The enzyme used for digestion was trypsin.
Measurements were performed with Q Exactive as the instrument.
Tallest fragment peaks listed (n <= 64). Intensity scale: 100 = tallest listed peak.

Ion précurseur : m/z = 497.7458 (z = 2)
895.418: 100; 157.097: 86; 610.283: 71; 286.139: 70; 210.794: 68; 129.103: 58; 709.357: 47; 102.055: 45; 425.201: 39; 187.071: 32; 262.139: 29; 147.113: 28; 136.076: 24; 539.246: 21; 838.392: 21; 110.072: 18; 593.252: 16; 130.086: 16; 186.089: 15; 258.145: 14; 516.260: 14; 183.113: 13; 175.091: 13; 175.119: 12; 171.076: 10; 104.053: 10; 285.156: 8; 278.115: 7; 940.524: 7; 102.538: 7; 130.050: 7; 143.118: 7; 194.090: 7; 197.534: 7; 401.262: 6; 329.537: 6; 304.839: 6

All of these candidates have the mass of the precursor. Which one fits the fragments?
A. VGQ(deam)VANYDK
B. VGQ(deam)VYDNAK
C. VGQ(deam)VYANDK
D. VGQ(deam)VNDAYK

A, that is, VGQ(deam)VANYDK.

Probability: 99%
Peaks accounted for: y1 = 147.113, y2 = 262.139, y3 = 425.201, y4 = 539.246, y5 = 610.283, y6 = 709.357, y7 = 838.392, y8 = 895.418, b2 = 157.097, b3 = 286.139, y1-NH3 = 130.086, y5-NH3 = 593.252, a2 = 129.103, a3 = 258.145, internal-AN = 186.089, internal-GQ(deam) = 187.071, internal-NY = 278.115, internal-VAN = 285.156, immonium Y = 136.076